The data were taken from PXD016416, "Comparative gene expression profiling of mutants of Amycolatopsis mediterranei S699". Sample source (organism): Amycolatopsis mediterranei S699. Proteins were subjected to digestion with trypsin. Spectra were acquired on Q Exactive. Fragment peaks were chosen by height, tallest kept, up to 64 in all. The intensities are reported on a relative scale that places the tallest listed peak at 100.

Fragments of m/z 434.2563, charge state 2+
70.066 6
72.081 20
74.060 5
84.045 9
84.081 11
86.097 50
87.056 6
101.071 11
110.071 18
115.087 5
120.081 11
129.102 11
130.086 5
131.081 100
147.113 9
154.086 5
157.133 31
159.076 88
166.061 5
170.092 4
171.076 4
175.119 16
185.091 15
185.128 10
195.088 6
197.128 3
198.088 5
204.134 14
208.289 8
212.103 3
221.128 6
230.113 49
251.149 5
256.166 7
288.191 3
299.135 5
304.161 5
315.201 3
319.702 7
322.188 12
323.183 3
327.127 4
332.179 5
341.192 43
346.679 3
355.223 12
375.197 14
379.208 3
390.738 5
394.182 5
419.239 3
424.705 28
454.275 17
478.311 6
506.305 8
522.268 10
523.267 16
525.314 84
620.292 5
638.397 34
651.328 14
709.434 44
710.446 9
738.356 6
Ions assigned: 84.081 Imm-K-NH3, 86.097 Imm-L/I, 110.071 Imm-H, 129.102 y1-H2O, 130.086 y1-NH3, 131.081 a2, 147.113 y1, 157.133 internal-AI-CO, 159.076 b2, 185.128 internal-AI, 195.088 internal-HG, 204.134 y2, 212.103 b3-H2O, 230.113 b3, 251.149 internal-LH, 256.166 internal-AAI, 319.702 y6++, 322.188 internal-ALH, 323.183 y3-H2O, 341.192 y3, 355.223 y7++, 379.208 internal-ALHG, 390.738 y8++, 454.275 y4, 525.314 y5, 638.397 y6, 709.434 y7
Rank 1: SAAIALHGK (prob. 0.99)
Modifications: none
Calculated mass: 866.4974 Da
Mass error: +0.7 ppm
Cleavages seen: 8 of 8
Protein match: Nicotinate-nucleotide--dimethylbenzimidazole phosphoribosyltransferase (cobT, A0A9R0NU94)
Position in protein: 20-28
Residues whose order the peaks leave open: none